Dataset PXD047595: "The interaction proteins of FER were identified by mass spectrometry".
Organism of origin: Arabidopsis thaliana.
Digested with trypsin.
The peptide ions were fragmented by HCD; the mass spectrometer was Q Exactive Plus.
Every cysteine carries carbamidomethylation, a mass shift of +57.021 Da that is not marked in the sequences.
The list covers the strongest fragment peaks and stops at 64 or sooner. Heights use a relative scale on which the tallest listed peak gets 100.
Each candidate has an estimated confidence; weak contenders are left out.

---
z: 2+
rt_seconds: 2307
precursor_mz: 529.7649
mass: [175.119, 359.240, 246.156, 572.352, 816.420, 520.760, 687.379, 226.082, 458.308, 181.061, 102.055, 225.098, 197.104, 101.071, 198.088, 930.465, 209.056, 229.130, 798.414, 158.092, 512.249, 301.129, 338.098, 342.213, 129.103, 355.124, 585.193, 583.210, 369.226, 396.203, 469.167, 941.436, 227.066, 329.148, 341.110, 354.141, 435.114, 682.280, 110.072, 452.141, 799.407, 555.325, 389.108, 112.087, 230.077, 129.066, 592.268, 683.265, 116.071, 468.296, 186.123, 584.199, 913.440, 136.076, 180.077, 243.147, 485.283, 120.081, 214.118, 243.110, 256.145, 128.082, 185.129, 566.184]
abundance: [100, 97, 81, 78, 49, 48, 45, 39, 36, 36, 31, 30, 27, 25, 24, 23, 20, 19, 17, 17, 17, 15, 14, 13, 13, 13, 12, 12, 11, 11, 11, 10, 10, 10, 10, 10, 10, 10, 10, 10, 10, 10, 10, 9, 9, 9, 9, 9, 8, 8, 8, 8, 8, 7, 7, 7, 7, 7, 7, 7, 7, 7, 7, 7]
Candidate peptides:
1) QNEDNVLAR: high, 99%
Modifications: none
Molecular formula: C42H71N15O17
Share of listed intensity explained: 71%
Bonds covered: 8 of 8
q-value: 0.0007
Specificity: one end was not made by the enzyme
Order not shown by the fragments: none
Peaks accounted for: [(101.071, "a1"), (102.055, "imm. E"), (112.087, "imm. R-NH3"), (158.092, "y1-NH3"), (175.119, "y1"), (185.129, "internal-LA"), (186.123, "internal-NV-CO"), (214.118, "internal-NV"), (225.098, "b2-H2O"), (226.082, "b2-NH3"), (229.130, "y2-NH3"), (230.077, "internal-DN"), (243.110, "b2"), (246.156, "y2"), (329.148, "internal-DNV"), (342.213, "y3-NH3"), (354.141, "b3-H2O"), (355.124, "b3-NH3"), (359.240, "y3"), (458.308, "y4"), (469.167, "b4-H2O"), (520.760, "precursor-H2O^2+"), (555.325, "y5-NH3"), (572.352, "y5"), (583.210, "b5-H2O"), (584.199, "b5-NH3"), (682.280, "b6-H2O"), (683.265, "b6-NH3"), (687.379, "y6"), (798.414, "y7-H2O"), (816.420, "y7"), (913.440, "y8-NH3"), (930.465, "y8")]